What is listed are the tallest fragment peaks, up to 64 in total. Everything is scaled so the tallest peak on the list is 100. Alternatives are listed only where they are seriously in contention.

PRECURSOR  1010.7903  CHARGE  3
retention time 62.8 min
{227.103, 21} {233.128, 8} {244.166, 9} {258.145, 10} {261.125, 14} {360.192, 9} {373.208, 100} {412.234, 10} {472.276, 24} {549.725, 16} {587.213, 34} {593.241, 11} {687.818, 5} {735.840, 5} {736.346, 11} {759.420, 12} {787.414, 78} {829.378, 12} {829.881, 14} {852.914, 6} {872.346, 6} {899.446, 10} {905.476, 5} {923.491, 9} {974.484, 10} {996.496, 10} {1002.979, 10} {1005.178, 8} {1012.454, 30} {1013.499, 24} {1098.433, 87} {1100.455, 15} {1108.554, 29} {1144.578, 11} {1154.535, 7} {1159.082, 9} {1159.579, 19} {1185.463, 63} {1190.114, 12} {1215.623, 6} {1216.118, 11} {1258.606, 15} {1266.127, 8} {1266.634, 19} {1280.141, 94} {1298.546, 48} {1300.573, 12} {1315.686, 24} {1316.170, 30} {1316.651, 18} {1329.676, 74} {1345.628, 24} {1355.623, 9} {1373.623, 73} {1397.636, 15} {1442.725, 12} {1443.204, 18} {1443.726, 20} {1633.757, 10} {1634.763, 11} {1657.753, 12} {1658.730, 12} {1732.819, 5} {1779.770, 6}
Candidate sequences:
- RMLESGLPEMNDPYVLSPEDDDDHQK - strong, 90%
Molecular formula: C127H196N34O48S2 | Calculated monoisotopic mass: 3029.3383 Da | Error: +3.6 ppm | Protein match: Zinc finger protein 384 (ZNF384, Q8TF68) | Protein positions: 198-223 | Protein's organism: Homo sapiens
Ion assignments:
mz,ion
258.145,y2-NH3
360.192,int PYV
412.234,y3
549.725,y9 2+
593.241,y10 2+
735.840,b13 2+
759.420,a7
787.414,b7
829.378,y14 2+
829.881,y14 2+ 13C
872.346,y7
996.496,b9-NH3
1013.499,b9
1098.433,y9
1144.578,b10
1185.463,y10
1258.606,b11
1298.546,y11
1345.628,a12
1355.623,b12-H2O
1373.623,b12
1397.636,y12
1633.757,b14
1634.763,b14 13C
1657.753,y14
1732.819,b15

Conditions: Source organism: Homo sapiens. Sample conditions: strain: U2OS; treatment: hydroxyurea; time: 24 h; extract: His10-SUMO-2 conjugate purification (denaturing). Proteolysis: trypsin. Fragmentation by HCD.